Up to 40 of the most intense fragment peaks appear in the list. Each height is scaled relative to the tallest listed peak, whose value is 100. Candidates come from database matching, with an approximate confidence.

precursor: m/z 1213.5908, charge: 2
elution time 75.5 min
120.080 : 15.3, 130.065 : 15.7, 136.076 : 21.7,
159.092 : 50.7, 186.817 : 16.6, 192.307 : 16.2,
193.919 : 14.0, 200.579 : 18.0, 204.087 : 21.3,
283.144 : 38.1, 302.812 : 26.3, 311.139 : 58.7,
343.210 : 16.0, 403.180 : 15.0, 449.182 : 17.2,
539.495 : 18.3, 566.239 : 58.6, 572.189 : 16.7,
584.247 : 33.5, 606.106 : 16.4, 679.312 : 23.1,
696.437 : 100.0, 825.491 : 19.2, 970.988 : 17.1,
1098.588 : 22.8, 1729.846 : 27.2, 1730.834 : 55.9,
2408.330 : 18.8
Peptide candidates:
* YFWSIPEEEFLC(+57.02)EPPLITR (prob. 90%)
Chemical formula: C115H164N24O32S
Error: +0.3 ppm
Share of listed intensity explained: 59%
Neutral mass: 2425.167 Da
Assignments: 696.437: y6, 825.491: y7, 1098.588: y9, 1729.846: y14, 311.139: b2, 584.247: b4, 566.239: b4-H2O, 679.312: b5-H2O, 283.144: a2, 120.080: Imm-F, 136.076: Imm-Y, 159.092: Imm-W

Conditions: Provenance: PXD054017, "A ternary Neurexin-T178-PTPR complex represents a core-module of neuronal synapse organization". Species listed for the study: Mus musculus and Rattus norvegicus. enzyme=trypsin.